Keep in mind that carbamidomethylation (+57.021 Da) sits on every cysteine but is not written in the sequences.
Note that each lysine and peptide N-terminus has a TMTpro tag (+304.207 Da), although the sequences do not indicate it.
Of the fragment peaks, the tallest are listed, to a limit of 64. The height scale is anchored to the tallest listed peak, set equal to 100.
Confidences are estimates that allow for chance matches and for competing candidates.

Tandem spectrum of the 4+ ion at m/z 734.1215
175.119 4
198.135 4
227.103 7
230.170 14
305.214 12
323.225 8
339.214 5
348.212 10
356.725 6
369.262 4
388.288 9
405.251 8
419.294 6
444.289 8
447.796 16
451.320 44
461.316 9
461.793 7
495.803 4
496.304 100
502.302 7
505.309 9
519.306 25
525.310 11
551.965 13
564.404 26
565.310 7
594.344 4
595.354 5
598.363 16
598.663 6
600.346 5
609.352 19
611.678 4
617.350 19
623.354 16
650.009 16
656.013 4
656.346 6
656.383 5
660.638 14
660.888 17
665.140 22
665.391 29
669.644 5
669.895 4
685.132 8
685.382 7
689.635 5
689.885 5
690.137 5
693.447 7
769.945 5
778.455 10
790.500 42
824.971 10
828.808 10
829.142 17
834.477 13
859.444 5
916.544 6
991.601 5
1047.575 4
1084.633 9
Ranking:
  RPGPPLS[+79.9663]PEIRS[+79.9663]PAGS[+79.9663]PELK: 0.98
Chemical formula: C108[13C]14H206N29[15N]4O43P3; Protein match: Chromosome alignment-maintaining phosphoprotein 1 (Champ1, Q8K327); Location: 410-429; Organism: Mus musculus; Measured neutral mass: 2932.457 Da
Assignments:
PE internal 227.103
intact tag 305.214
b_4-NH3 2+ 348.212
b_4 2+ 356.725
b_5 2+ 405.251
y_1 451.320
b_1 461.316
b_6 2+ 461.793
b_7-H3PO4 2+ 496.304
y_2 564.404
b_3-NH3 598.363
b_9-H3PO4 2+ 609.352
y_3 693.447
y_4 790.500
y_6-H3PO4 916.544
b_7-H3PO4 991.601
y_8-H3PO4 1084.633

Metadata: Sample from Mus musculus. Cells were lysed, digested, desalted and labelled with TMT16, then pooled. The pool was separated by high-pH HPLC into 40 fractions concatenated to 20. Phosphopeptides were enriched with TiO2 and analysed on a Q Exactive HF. Recorded for this sample: run type: fraction series; material: leukemia cells from xenograft; health: CRLF2-rearranged Ph-like B-cell acute lymphoblastic leukemia; treatment: ruxolitinib in vivo; extract: TiO2 phosphopeptide enrichment; mixed channels: ruxolitinib 0, 3, 7, 28, 56 days in two xenograft models; fraction: 16. Proteolysis was carried out with trypsin. Acquisition: HCD on Q Exactive HF.